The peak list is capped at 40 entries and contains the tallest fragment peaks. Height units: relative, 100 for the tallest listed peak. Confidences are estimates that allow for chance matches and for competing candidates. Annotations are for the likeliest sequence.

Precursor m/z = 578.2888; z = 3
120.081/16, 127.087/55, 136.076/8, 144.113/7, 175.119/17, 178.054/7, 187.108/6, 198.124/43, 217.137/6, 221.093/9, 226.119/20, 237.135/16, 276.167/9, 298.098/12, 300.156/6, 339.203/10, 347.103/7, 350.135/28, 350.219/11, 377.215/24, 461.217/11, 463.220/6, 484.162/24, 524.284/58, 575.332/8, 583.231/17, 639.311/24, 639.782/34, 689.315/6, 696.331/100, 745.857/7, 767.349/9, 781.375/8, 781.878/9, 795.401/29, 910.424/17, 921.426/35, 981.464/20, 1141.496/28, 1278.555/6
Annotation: 175.119: y1 | 276.167: y2 | 377.215: y3 | 524.284: y4 | 639.311: y5 | 696.331: y6 | 795.401: y7 | 910.424: y8 | 981.464: y9 | 1141.496: y10 | 1278.555: y11 | 639.782: y11²⁺ | 689.315: y12²⁺ | 745.857: y13²⁺ | 781.375: y14²⁺ | 226.119: b2-NH3 | 339.203: b3-NH3 | 575.332: b5-NH3 | 921.426: b8-NH3 | 461.217: b8-NH3²⁺ | 144.113: a1 | 237.135: VH internal | 298.098: HC(cam) internal | 347.103: C(cam)AD internal | 350.219: IVH internal | 484.162: HC(cam)AD internal | 120.081: Imm-F | 781.878: y14²⁺+i
Peptide: (carb)-KAIVHC(cam)ADVGDFTTR (prob. 0.80); K(carb)AIVHC(cam)ADVGDFTTR (prob. 0.05)
The site of the modification is ambiguous.
Protein match: Bacterioferritin (bfrA, A0A0S4KWQ3); Location: 103-117

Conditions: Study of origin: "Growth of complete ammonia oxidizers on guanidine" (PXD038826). The sample material stems from Candidatus Nitrospira inopinata. Enzyme: trypsin. Setup: Q Exactive HF, HCD.